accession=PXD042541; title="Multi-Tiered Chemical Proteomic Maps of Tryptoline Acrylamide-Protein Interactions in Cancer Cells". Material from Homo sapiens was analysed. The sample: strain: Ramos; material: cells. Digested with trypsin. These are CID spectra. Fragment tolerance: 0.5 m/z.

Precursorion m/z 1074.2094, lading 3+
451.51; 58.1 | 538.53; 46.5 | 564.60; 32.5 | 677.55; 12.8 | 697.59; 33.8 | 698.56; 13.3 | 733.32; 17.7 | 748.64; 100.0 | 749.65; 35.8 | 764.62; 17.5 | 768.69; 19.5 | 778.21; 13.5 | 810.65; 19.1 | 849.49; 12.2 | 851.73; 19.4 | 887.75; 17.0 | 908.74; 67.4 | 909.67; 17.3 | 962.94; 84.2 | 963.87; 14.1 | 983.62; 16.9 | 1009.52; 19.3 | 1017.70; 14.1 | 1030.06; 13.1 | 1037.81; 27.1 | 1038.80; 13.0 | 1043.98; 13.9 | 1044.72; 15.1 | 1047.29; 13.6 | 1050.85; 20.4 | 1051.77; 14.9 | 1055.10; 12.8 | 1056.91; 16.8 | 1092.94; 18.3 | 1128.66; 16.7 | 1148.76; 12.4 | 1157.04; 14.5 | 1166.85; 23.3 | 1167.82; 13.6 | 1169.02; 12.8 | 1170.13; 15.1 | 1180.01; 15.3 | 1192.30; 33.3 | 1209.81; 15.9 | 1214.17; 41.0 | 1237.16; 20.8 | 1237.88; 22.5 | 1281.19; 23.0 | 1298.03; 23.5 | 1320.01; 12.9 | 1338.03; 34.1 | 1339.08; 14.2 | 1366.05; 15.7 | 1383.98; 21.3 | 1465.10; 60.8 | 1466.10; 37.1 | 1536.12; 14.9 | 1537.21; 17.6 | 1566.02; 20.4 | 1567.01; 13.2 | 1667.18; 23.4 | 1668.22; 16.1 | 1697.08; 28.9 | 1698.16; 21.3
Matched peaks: 451.51 y1 +K(tmtpro), 538.53 y2 +S, 748.64 y4 +PI, 908.74 y5 +C(cam), 1037.81 y6 +E, 1166.85 y7 +E, 1298.03 y8 +M, 778.21 y10^2 +QE, 887.75 b5, 1366.05 b9, 1465.10 b10 +V, 1536.12 b11 +A, 768.69 b11^2, 1667.18 b12 +M, 962.94 b14^2 +QE, 1092.94 b16^2 +ME, 1056.91 b7-NH3, 1237.16 b18^2 or b8, 1338.03 y20^2 or a9, 749.65 y4 isotope, 909.67 y5 isotope, 1038.80 y6 isotope, 1466.10 b10 isotope, 1668.22 b12 isotope
Potential peptides: {"(tmtpro)-LQLLDGEYEVAMQEMEEC(cam)PISK(tmtpro)": "near certain"}
Elemental formula: C127[13C]14H228N28[15N]4O46S3
Matched intensity: 52%
Bond coverage: 12 of 21
Protein: Polycomb protein SUZ12 (SUZ12, Q15022)
Location: 308-329
Taxon: Homo sapiens
Measured neutral mass: 3219.606 Da